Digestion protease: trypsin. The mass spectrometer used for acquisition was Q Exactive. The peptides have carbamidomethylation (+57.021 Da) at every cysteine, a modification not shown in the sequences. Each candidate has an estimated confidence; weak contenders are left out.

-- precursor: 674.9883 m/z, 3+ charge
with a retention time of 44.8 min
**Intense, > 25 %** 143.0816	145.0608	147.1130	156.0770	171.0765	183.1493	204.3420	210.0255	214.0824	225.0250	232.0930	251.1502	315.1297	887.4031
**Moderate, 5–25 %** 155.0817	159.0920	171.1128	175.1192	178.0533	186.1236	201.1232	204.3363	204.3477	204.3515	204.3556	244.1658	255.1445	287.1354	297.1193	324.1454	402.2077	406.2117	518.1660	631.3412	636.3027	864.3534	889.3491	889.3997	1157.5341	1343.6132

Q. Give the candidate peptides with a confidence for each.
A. SGSTPLHWAAQGGHTECVK - 99%

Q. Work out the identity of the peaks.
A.
- y1, 147.1130
- y3, 406.2117
- y5, 636.3027
- y8, 887.4031
- y11, 1157.5341
- y12, 1343.6132
- b2, 145.0608
- b3, 232.0930
- b3-H2O, 214.0824
- b4-H2O, 315.1297
- imm. W, 159.0920

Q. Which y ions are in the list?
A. y1, y3, y5, y8, y11 and y12.

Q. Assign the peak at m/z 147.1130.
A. Ion y1 is the peak at m/z 147.1130: the last residue (K), charge 1+.

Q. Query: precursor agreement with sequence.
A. theoretical_mz=674.9865; error=+2.6 ppm.

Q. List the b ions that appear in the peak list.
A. b2 and b3.